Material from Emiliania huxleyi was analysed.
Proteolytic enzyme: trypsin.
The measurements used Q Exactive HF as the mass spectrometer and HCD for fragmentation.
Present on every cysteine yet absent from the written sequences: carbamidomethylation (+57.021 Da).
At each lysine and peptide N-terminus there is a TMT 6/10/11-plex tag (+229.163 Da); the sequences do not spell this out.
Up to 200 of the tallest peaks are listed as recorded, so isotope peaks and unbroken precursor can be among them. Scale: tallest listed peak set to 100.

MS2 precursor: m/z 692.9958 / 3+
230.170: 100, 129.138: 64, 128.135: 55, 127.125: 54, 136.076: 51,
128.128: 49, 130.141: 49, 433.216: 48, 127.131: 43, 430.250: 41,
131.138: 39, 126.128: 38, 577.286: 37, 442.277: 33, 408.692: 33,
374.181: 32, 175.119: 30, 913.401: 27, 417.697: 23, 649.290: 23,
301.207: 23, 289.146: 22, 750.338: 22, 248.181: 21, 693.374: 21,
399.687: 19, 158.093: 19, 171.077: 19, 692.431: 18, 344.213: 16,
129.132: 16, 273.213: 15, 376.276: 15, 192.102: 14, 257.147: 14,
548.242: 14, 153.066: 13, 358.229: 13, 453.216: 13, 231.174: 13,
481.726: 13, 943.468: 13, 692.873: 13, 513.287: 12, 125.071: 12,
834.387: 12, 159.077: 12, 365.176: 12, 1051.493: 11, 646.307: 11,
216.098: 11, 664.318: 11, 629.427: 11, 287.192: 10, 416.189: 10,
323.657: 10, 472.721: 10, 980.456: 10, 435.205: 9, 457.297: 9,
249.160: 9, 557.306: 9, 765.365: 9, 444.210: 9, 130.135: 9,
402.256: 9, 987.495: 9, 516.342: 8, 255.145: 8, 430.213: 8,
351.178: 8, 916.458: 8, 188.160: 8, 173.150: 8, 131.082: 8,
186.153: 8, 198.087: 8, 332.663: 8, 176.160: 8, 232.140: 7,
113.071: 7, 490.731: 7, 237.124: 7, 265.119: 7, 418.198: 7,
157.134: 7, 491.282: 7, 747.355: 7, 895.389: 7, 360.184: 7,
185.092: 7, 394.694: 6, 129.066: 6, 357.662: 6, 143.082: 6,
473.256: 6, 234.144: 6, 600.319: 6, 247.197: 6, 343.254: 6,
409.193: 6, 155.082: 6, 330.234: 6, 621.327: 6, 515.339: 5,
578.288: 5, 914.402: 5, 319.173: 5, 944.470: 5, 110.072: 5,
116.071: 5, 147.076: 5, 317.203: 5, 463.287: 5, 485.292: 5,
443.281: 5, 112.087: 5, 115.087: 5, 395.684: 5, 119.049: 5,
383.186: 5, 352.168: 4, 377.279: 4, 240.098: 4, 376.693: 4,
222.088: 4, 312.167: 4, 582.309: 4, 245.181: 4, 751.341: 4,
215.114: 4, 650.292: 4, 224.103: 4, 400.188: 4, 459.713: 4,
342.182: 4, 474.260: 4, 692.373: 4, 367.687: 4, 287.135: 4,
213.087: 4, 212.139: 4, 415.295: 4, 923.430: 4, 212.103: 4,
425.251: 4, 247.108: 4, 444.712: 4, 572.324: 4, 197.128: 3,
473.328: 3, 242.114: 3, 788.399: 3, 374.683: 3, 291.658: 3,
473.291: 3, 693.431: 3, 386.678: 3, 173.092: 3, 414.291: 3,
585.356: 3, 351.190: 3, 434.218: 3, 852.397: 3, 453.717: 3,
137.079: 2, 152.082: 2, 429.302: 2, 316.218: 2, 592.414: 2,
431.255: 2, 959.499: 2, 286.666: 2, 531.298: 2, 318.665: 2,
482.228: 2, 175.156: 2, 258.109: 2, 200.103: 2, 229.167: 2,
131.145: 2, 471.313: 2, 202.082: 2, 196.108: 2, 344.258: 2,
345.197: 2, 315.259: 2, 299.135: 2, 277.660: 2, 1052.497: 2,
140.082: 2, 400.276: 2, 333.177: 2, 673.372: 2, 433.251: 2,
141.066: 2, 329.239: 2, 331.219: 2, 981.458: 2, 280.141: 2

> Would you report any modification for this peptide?
Yes, this peptide has oxidation on M3.

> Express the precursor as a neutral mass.
M = (m/z − 1.00728) × 3 = 2075.966 Da.

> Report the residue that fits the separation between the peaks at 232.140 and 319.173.
Measured gap 87.033 versus residue mass 87.032: a match to serine (S).

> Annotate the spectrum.
175.12 -> y1 | 232.14 -> y2 | 319.17 -> y3 | 433.22 -> y4 | 548.24 -> y5 | 649.29 -> y6 | 750.34 -> y7 | 913.40 -> y8 | 301.21 -> b1 | 430.25 -> b2 | 577.29 -> b3 | 664.32 -> b4 | 765.37 -> b5 | 852.40 -> b6 | 923.43 -> b7 | 980.46 -> b8 | 1051.49 -> b9 | 158.09 -> y1-NH3 | 215.11 -> y2-NH3 | 416.19 -> y4-NH3 | 895.39 -> y8-H2O | 513.29 -> b3-CH4SO | 600.32 -> b4-CH4SO | 646.31 -> b4-H2O | 747.36 -> b5-H2O | 788.40 -> b6-CH4SO | 834.39 -> b6-H2O | 916.46 -> b8-CH4SO | 987.50 -> b9-CH4SO | 273.21 -> a1 | 402.26 -> a2 | 198.09 -> int SAG-H2O | 200.10 -> int AGA | 216.10 -> int SAG | 287.14 -> int SAGA | 112.09 -> immonium R-NH3 | 136.08 -> immonium Y | 230.17 -> whole tag | 126.13 -> tag reporter | 127.13 -> tag reporter | 127.13 -> tag reporter | 128.13 -> tag reporter | 128.14 -> tag reporter | 129.13 -> tag reporter | 129.14 -> tag reporter | 130.14 -> tag reporter | 130.14 -> tag reporter | 131.14 -> tag reporter | 131.15 -> tag reporter | 137.08 -> immonium Y+i | 231.17 -> whole tag+i | 431.26 -> b2+i | 434.22 -> y4+i | 578.29 -> b3+i | 650.29 -> y6+i | 751.34 -> y7+i | 914.40 -> y8+i | 981.46 -> b8+i | 1052.50 -> b9+i

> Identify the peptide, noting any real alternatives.
- AEM(ox)STSAGAIYTTDNSGR, 0.99

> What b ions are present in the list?
b1, b2, b3, b4, b5, b6, b7, b8 and b9.